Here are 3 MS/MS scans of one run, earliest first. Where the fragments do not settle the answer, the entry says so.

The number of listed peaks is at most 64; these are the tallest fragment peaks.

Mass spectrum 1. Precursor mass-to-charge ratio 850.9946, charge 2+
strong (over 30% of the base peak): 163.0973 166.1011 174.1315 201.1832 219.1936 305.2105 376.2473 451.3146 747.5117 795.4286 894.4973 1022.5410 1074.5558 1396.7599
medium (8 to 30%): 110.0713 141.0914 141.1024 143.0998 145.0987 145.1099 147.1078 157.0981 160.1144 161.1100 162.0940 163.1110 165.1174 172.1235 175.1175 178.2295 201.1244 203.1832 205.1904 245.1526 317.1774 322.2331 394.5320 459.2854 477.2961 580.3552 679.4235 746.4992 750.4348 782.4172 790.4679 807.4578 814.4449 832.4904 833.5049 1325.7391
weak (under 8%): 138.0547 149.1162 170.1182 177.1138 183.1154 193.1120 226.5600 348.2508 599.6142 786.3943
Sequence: not identified

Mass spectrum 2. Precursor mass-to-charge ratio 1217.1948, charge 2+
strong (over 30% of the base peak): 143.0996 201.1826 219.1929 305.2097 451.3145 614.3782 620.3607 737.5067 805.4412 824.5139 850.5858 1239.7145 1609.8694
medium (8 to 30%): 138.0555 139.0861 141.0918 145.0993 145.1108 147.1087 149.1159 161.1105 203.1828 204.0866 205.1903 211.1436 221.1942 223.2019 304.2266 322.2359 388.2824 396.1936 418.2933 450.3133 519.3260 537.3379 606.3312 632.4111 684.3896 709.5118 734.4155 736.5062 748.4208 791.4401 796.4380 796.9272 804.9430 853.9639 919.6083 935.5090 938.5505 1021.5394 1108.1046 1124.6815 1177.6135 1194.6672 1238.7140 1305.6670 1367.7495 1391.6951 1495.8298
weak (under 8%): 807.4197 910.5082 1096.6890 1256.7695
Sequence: [+304.2054]-K[+304.2054]IC[+58.0055]LDQQNPLYK[+304.2054], probable, 90%
Fragment annotation:
211.1436  PL internal
305.2097  intact tag
451.3145  y1
614.3782  y2
684.3896  b6(2+)
709.5118  a1
737.5067  b1
748.4208  b7(2+)
796.4380  b8-H2O(2+)
796.9272  b8-NH3(2+)
805.4412  b8(2+)
824.5139  y4
850.5858  b2
853.9639  b9(2+)
910.5082  b10(2+)
938.5505  y5
1096.6890  a4
1124.6815  b4
1194.6672  y7
1239.7145  b5
1495.8298  b7
1609.8694  b8

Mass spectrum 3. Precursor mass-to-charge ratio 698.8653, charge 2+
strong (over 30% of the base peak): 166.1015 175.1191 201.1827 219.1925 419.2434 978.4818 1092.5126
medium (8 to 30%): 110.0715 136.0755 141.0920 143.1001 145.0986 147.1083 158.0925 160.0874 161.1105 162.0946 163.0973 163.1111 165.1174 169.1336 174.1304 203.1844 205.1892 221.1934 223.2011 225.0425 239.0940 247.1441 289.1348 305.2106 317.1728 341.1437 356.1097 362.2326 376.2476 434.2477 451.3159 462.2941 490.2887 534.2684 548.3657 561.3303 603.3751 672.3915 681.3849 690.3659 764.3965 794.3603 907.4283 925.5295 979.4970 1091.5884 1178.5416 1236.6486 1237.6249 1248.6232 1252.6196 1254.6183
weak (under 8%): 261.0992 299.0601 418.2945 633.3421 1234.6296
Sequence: [+304.2054]-GQLC[+58.0055]VDLMR, probable, 90%
Protein's organism: Bos taurus
Fragment annotation:
158.0925  y1-NH3
175.1191  y1
289.1348  y2-NH3
305.2106  intact tag
317.1728  y5(2+)
362.2326  b1
419.2434  y3
462.2941  a2
490.2887  b2
534.2684  y4
603.3751  b3
633.3421  y5
764.3965  b4
794.3603  y6
907.4283  y7
978.4818  b6
1091.5884  b7

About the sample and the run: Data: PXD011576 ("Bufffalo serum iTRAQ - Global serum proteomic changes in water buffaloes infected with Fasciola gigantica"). The biological material was derived from Bos taurus. Recorded for this sample: material: serum; extract: abundant protein depletion (ProteoMiner), tryptic peptides. Peptides were produced with trypsin as the protease. Instrument: LTQ Orbitrap, HCD.